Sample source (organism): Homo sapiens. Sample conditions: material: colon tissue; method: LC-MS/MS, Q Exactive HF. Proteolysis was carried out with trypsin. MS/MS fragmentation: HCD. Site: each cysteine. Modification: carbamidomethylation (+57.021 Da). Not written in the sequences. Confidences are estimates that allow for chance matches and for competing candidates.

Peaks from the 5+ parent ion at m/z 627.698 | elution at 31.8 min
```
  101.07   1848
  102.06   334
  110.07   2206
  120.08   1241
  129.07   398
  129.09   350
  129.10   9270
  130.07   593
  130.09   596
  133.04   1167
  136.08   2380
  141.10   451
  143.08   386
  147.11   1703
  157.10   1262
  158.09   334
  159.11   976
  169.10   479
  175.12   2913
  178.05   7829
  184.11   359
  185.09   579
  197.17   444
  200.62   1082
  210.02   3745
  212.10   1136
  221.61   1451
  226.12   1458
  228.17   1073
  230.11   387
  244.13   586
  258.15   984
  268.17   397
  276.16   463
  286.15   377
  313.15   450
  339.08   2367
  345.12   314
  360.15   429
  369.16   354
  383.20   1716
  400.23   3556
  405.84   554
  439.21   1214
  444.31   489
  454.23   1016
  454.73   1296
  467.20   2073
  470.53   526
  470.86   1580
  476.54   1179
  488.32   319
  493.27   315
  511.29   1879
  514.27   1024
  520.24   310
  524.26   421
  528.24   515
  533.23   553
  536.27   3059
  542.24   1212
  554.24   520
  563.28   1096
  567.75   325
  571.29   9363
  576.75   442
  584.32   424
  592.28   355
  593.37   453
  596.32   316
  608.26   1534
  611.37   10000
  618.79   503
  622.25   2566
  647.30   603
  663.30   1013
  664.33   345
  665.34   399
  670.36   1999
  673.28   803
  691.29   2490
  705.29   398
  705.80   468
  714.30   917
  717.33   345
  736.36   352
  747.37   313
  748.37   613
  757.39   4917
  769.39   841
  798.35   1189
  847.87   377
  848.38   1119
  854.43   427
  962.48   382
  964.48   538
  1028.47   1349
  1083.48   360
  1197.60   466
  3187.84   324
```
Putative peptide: (pyro)-QAFHSHPGTHCPSPAVKDPNTQSVGNPQR, probability 99%
Modifications: cyclisation to pyroglutamate on the N-terminus
Matched intensity: 43%
Protein: GTPase Era, mitochondrial (ERAL1, O75616)
Position in protein: 268-296
Precursor neutral mass: 3133.454 Da
Residues whose order the peaks leave open: Q1-H4, P7-H10, P12-S13, P14-A15, K17-D18, P19-Q22, P27-Q28
Peak identities: Q immonium 101.07, H immonium 110.07, F immonium 120.08, C(cam) immonium 133.04, y(1)-NH3 158.09, y(1) 175.12, y(3)^2 200.62, int. SVG-H2O 226.12, int. SVG 244.13, int. PAV 268.17, y(5)^2 286.15, int. PNT 313.15, int. CPS 345.12, y(3)-NH3 383.20, y(3) 400.23, a(4) 439.21, b(4) 467.20, b(13)^3 476.54, int. PAVKD 511.29, y(4) 514.27, int. PNTQS 528.24, b(10)-H2O^2 533.23, b(10)^2 542.24, b(5) 554.24, y(5) 571.29, b(11)^2 622.25, y(6) 670.36, b(6)-H2O 673.28, b(6) 691.29, b(13)-H2O^2 705.29, b(13)^2 714.30, y(7) 757.39, b(15)^2 798.35, b(16)^2 847.87, y(16)^2 854.43, b(10) 1083.48, y(11) 1197.60